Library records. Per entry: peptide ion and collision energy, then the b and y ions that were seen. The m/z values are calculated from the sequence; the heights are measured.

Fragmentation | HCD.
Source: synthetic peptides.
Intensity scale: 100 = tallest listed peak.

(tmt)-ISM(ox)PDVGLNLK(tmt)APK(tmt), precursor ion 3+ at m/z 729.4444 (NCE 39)
343.254(43) b1
376.276(28) y1
430.286(38) b2
451.315(13) y4(2+)
473.328(100) y2
507.857(11) y5(2+)
544.366(41) y3
564.879(15) y6(2+)
577.322(11) b3
621.421(7) y7(2+)
649.932(13) y8(2+)
699.466(33) y9(2+)
756.979(1) y10(2+)
789.401(7) b5
805.506(31) y11(2+)
821.984(3) b11(2+)
888.470(2) b6
901.624(12) y4
922.539(2) y13(2+)
945.491(3) b7
1014.708(2) y5
1128.750(5) y6
1298.856(4) y8
1397.924(2) y9
1610.004(2) y11

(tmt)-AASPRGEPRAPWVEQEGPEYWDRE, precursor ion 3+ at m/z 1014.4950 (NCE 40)
301.207(30) b1
304.162(100) y2
356.719(6) b5(2+)
372.244(30) b2
419.188(13) y3
449.751(23) b7(2+)
459.276(33) b3
576.328(22) b9(2+)
605.268(11) y4
611.846(5) b10(2+)
712.430(8) b5
753.412(10) b12(2+)
768.331(31) y5
867.468(19) b14(2+)
898.494(36) b7
994.427(8) y7
996.018(5) b16(2+)
1024.529(6) b17(2+)
1051.448(39) y8
1072.495(41) y17(2+)
1137.577(14) b19(2+)
1180.491(7) y9
1308.549(10) y10
1369.662(7) b22(2+)

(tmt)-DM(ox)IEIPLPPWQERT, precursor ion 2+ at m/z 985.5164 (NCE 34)
276.167(21) y2
345.197(69) b1
405.209(7) y3
457.230(4) y7(2+)
492.233(18) b2
533.268(5) y4
605.317(9) b3
719.347(5) y5
734.359(40) b4
816.400(12) y6
847.443(31) b5
913.453(62) y7
925.987(9) b13(2+)
944.496(13) b6
1026.537(5) y8
1057.580(18) b7
1123.589(100) y9
1236.674(27) y10
1365.716(14) y11
1478.800(7) y12
1625.836(1) y13

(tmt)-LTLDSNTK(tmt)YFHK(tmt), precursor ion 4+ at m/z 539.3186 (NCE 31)
257.171(41) y2(2+)
330.705(12) y3(2+)
343.254(10) b1
376.276(86) y1
394.246(9) y5(3+)
412.237(11) y4(2+)
427.929(5) y6(3+)
444.302(18) b2
465.943(6) y7(3+)
494.954(43) y8(3+)
513.335(100) y2
557.386(9) b3
590.866(20) y5(2+)
593.666(13) b11(3+)
641.390(15) y6(2+)
660.403(31) y3
666.400(97) b8(2+)
672.413(47) b4
698.411(11) y7(2+)
747.932(42) b9(2+)
759.445(12) b5
799.441(7) y9(2+)
821.466(23) b10(2+)
823.466(13) y4
873.488(8) b6

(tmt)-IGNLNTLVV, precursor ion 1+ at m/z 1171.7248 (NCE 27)
343.254(14) b1
400.276(5) b2
514.319(16) b3
627.403(26) b4
741.446(27) b5
829.478(1) y8
842.493(38) b6
955.577(84) b7
1054.646(100) b8

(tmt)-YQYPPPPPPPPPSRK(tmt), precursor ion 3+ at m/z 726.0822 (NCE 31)
376.276(5) y1
393.234(9) b1
455.787(6) y6(2+)
504.314(16) y7(2+)
521.292(35) b2
552.840(31) y8(2+)
601.366(31) y9(2+)
649.893(31) y10(2+)
684.355(100) b3
698.419(13) y11(2+)
716.462(1) y4
746.945(15) y12(2+)
781.408(9) b4
813.514(5) y5
878.461(3) b5
910.567(14) y6
975.514(2) b6
1007.620(22) y7
1104.673(22) y8
1201.725(13) y9
1298.778(4) y10

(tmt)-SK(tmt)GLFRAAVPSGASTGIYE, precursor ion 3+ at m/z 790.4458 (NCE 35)
148.060(20) y1
311.124(90) y2
317.202(3) b1
337.734(1) b2(2+)
496.321(2) b5(2+)
574.371(7) b6(2+)
609.890(3) b7(2+)
645.408(22) b8(2+)
674.460(3) b2
694.943(35) b9(2+)
743.469(2) b10(2+)
786.985(8) b11(2+)
815.496(30) b12(2+)
851.014(32) b13(2+)
894.530(25) b14(2+)
945.054(18) b15(2+)
973.565(100) b16(2+)
1030.107(11) b17(2+)
1388.878(3) b9

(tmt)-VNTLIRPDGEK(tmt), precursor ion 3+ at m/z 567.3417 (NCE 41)
253.163(11) y2(2+)
329.239(24) b1
376.276(34) y1
387.713(9) y5(2+)
443.282(23) b2
463.803(21) b6(2+)
465.764(3) y6(2+)
505.318(5) y2
512.329(3) b7(2+)
522.306(3) y7(2+)
544.329(71) b3
562.340(100) y3
569.843(72) b8(2+)
578.848(4) y8(2+)
657.413(61) b4
662.875(8) b10(2+)
677.367(23) y4
686.393(20) y10(2+)
770.497(23) b5
774.419(70) y5
930.521(2) y6
1043.605(1) y7
1324.742(2) b10

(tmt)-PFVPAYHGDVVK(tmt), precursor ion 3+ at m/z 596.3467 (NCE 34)
376.276(41) y1
442.264(51) y6(2+)
474.291(9) b2
475.344(42) y2
521.290(20) b7(2+)
523.795(7) y7(2+)
549.800(15) b8(2+)
559.314(2) y8(2+)
573.360(57) b3
574.413(28) y3
607.314(53) b9(2+)
656.848(17) b10(2+)
670.413(3) b4
689.440(30) y4
706.382(6) b11(2+)
741.450(47) b5
746.461(100) y5
883.520(13) y6
904.513(57) b6
1214.673(5) y9

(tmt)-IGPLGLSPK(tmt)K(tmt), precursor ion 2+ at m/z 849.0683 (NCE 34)
343.254(65) b1
376.276(37) y1
400.276(45) b2
497.328(5) b3
515.855(2) y5(2+)
544.366(6) y6(2+)
600.908(1) y7(2+)
610.413(20) b4
649.434(10) y8(2+)
661.434(4) b9(2+)
667.434(35) b5
677.945(32) y9(2+)
733.534(8) y2
780.518(27) b6
830.586(100) y3
867.550(30) b7
917.618(58) y4
1030.703(11) y5
1087.724(31) y6
1297.861(23) y8
1321.861(4) b9
1354.882(57) y9